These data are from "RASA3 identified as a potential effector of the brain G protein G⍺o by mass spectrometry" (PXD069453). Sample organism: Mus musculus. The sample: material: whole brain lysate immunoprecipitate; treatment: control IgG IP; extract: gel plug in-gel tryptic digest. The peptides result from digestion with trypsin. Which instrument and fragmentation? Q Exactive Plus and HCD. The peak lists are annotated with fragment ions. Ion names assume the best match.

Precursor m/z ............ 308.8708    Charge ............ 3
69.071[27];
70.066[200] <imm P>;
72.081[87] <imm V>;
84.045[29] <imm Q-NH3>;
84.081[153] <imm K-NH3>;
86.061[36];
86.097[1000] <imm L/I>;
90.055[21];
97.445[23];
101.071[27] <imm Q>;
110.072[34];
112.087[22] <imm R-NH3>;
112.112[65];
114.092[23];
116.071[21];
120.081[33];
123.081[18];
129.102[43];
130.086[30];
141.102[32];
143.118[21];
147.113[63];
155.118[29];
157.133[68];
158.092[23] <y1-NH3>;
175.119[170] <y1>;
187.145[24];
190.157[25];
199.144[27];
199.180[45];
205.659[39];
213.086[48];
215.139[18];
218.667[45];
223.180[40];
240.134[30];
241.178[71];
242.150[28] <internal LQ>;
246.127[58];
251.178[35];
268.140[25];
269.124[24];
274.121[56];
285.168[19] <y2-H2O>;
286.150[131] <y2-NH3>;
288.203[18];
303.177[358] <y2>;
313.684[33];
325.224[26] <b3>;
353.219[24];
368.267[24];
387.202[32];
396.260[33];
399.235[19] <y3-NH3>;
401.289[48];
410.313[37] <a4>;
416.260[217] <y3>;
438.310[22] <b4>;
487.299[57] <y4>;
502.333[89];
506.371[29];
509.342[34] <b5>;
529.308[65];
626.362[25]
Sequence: KPVLALQR (0.99)
Modifications: none; Calculated mass: 923.5916 Da; Error: -1.1 ppm; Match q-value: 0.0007; Organism: Mus musculus; Order taken from the database: K1-V3